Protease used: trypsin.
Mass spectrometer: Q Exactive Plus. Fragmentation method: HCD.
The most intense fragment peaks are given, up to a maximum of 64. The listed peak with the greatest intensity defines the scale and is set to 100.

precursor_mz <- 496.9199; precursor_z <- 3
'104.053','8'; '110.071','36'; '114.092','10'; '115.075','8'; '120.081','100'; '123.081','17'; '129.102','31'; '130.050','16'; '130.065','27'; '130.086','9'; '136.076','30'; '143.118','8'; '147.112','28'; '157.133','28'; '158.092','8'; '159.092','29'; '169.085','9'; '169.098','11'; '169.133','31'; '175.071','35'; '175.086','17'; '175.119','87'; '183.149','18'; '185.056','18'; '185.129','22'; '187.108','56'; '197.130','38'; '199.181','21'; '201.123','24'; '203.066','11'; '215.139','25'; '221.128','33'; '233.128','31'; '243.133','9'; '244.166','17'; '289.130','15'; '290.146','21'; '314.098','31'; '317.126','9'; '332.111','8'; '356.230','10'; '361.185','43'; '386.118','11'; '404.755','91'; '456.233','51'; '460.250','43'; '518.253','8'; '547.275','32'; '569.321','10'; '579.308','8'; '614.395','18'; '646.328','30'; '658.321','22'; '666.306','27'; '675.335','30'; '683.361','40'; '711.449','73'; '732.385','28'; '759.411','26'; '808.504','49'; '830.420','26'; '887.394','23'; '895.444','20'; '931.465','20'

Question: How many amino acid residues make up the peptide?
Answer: A total of 13 residues.

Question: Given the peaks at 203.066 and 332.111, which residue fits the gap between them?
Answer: The spacing of 129.045 matches glutamate (E), whose residue mass is 129.043.

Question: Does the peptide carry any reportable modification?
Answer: Nope.

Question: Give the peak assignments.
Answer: 120.08 -> imm(F), 175.12 -> y1, 456.23 -> y4, 683.36 -> y6, 110.07 -> imm(H), 175.07 -> a2, 314.10 -> b3-H2O, 830.42 -> y7, 931.47 -> y8, 185.06 -> b2-H2O, 203.07 -> b2, 569.32 -> y5, 332.11 -> b3, 158.09 -> y1-NH3

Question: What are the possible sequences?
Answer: DSELLTFNLSGHR, probability 99%

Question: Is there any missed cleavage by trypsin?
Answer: Zero.

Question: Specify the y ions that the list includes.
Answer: y1, y4, y5, y6, y7 and y8.

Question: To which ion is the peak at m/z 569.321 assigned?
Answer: The ion observed at m/z 569.321 is y5. It represents the last 5 residues (LSGHR), charge 1+.